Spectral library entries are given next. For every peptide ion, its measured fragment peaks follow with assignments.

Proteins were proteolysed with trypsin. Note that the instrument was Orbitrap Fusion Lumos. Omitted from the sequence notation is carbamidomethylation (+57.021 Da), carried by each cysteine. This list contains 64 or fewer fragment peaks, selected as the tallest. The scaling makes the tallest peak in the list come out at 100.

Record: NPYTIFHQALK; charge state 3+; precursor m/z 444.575
101.071=7 imm Q
110.071=29 imm H
120.081=22 imm F
129.102=42 y1-H2O+
130.086=33 y1-NH3+
136.076=25 imm Y
143.118=5
147.113=59 y1+
157.133=6 int. AL-CO
167.081=5
181.133=7
184.108=6 a2+
185.128=26 int. AL
187.144=43 int. TI-CO
192.102=6
195.076=10 b2-NH3+
200.103=5 int. QA
215.139=10 int. TI
232.140=14
233.128=21
237.122=8
242.186=8 y2-H2O+
243.112=31
260.196=65 y2+
266.124=11 int. HQ
271.107=77
272.142=25
285.134=14 int. FH
298.211=6
299.102=8
313.186=5 int. QAL
331.234=29 y3+
337.161=5 int. HQA
341.113=14
362.170=8 int. PYT
413.193=8 int. FHQ
413.549=11
414.162=9
441.282=7 y4-H2O+
442.160=7
442.266=15 y4-NH3+
459.292=24 y4+
475.223=7
479.278=17 y8++
555.246=7
588.308=35
596.351=43 y5+
597.324=12
627.323=7
698.362=13
703.369=11
743.419=100 y6+
790.403=22
811.443=5
856.389=5
856.506=29 y7+
907.407=6
957.548=13 y8+
967.436=30
1038.458=13
1088.587=6
1120.618=9 y9+
1217.671=12 y10+
1297.655=25
Posterior probability: 99%

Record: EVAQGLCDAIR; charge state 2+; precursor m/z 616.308
101.071=4 imm Q
102.055=1 a1+
133.043=2 imm C(cam)
143.118=1 int. VA-CO
156.102=1
171.113=1 int. VA
175.119=11 y1+
183.076=5
183.113=12
200.103=13 int. AQ
201.123=42 a2+
211.107=6 b2-H2O+
229.118=14 b2+
240.097=1
254.149=3
257.124=4 int. AQG
271.176=1 y2-NH3+
282.144=11 b3-H2O+
288.203=3 y2+
299.171=6 int. VAQ
300.153=3 b3+
317.181=1
327.166=1
342.212=1 y3-NH3+
347.102=2 int. CDA
359.239=17 y3+
410.202=2 b4-H2O+
450.195=2
466.734=2 y8++
467.224=7 b5-H2O+
474.266=10 y4+
517.206=2
557.200=2
628.242=1
634.296=35 y5+
747.381=15 y6+
787.376=2 y7-NH3+
804.402=100 y7+
914.450=19 y8-H2O+
915.433=20 y8-NH3+
932.460=24 y8+
951.434=2
968.460=20
986.475=3 y9-NH3+
1003.496=51 y9+
Posterior probability: 99%

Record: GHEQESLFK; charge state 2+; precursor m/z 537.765
110.071=4 imm H
120.081=13 imm F
122.071=2
129.102=11 y1-H2O+
130.086=8 y1-NH3+
136.075=1
147.113=15 y1+
150.066=3
167.093=11 a2+
173.092=2
175.119=5
178.061=11
195.087=37 b2+
240.098=2 int. EQ-H2O
243.133=1
258.107=2 int. EQ
267.108=1 int. HE
276.170=2 y2-H2O+
287.135=1
294.180=13 y2+
306.120=3 b3-H2O+
310.175=2
324.130=10 b3+
387.149=1 int. EQE
407.263=2 y3+
438.164=2
440.212=1
452.189=2 b4+
456.172=2
474.185=1 int. EQES
494.295=5 y4+
521.236=3
528.759=1 precursor-H2O++
551.236=1
559.275=1
569.255=2
581.231=3 b5+
587.274=1
623.338=3 y5+
633.224=2
636.349=1
650.248=7 b6-H2O+
668.261=8 b6+
719.319=1
728.299=2
733.381=2 y6-H2O+
734.383=3
735.358=1
746.309=2
751.393=7 y6+
753.349=4 a7+
763.342=5 b7-H2O+
764.333=2
781.349=7 b7+
862.431=6 y7-H2O+
880.440=28 y7+
928.413=3 b8+
1017.496=11 y8+
1039.483=15
1074.513=100 precursor+
Posterior probability: 99%

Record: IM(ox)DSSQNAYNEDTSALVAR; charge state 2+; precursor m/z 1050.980
101.070=3 imm Q
111.922=4
118.325=3
134.545=4
148.149=7
148.159=6
174.020=4
175.118=14 y1+
178.189=7
180.101=30
246.156=14 y2+
254.159=5
258.155=6
261.128=12 b2+
263.069=16 int. M(ox)D
345.224=12 y3+
350.099=7 int. M(ox)DS
376.151=11 b3+
400.149=5
454.170=5
458.306=9 y4+
463.181=6 b4+
468.194=5
616.380=8 y6+
717.424=38 y7+
832.455=13 y8+
872.445=10
961.494=15 y9+
969.490=6
987.471=100
1075.527=32 y10+
1076.545=11
1238.595=47 y11+
1309.634=27 y12+
1423.668=36 y13+
Posterior probability: 99%

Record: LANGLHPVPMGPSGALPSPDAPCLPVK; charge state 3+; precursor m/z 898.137
110.071=5 imm H
147.113=7 y1+
157.097=12 int. PS-CO
167.080=4 int. PS-H2O
169.133=6 int. PV-CO
185.091=12 int. PS
197.127=7 int. PV
203.636=4
213.086=9 int. PD
224.102=9 int. GPS-H2O
226.444=3
227.399=3
229.191=3
240.138=4
242.114=4 int. GPS
258.089=6 int. PC
259.778=3
280.160=4
284.123=9 int. PDA
285.155=4 int. NGL
312.348=3
317.768=4
343.232=20 y3+
371.171=9 int. PCL
441.280=4
470.207=5 int. PMGPS
470.278=4
470.487=3
542.277=5 y10++
544.261=5
578.344=9
590.799=5 y11++
598.265=5
606.337=19 b6+
608.306=5
644.318=5
654.284=5
665.346=4
678.372=4
700.363=4 b15++
703.390=5 b7+
713.400=49 y6+
774.464=7 a8+
784.439=32 y7+
802.455=42 b8+
810.385=8
828.440=4
838.376=12
996.511=27
996.519=39 y9+
1030.550=23 b10+
1083.546=8 y10+
1084.566=4
1087.562=36 b11+
1180.601=100 y11+
1182.598=7
1310.666=17 b14-H2O+
1328.659=4 b14+
1371.699=7
1372.739=5
1399.706=14 b15+
1485.775=5
1512.802=6 b16+
1513.785=7
Posterior probability: 99%